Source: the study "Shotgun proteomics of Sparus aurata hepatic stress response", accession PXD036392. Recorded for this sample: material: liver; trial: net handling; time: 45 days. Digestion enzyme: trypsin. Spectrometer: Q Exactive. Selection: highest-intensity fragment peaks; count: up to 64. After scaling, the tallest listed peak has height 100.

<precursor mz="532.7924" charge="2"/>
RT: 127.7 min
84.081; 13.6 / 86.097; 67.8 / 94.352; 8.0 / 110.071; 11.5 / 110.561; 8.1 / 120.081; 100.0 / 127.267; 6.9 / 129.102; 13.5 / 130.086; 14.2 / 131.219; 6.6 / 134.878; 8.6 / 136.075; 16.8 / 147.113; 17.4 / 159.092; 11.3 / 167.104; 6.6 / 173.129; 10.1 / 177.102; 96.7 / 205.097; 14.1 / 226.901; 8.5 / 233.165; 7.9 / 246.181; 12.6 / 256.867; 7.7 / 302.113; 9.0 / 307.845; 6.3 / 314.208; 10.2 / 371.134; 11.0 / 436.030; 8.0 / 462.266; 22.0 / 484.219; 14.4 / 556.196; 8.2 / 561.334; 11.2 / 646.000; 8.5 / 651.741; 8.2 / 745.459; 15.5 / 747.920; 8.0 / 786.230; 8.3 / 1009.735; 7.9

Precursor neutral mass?
M = (m/z − 1.00728) × 2 = 1063.570 Da.

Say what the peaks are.
| m/z | ion |
|---|---|
| 147.113 | y1+ |
| 246.181 | y2+ |
| 745.459 | y6+ |
| 205.097 | b2+ |
| 129.102 | y1-H2O+ |
| 130.086 | y1-NH3+ |
| 302.113 | b3-H2O+ |
| 177.102 | a2+ |
| 314.208 | int SLI |
| 84.081 | immonium K-NH3 |
| 86.097 | immonium L/I |
| 120.081 | immonium F |
| 159.092 | immonium W |

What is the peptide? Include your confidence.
{"GFDWSLIVK": "95%"}

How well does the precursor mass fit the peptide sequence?
Compared with the calculated m/z (532.7924), the error amounts to 0.0 ppm.

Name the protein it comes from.
Beta-glucuronidase (GUSB, A0A671TNR7), residues 362 to 370.

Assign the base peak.
m/z 120.081, ion immonium F, the immonium ion of phenylalanine.

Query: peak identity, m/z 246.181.
The signal at m/z 246.181 corresponds to y2+, namely the last 2 residues (VK), charge 1+.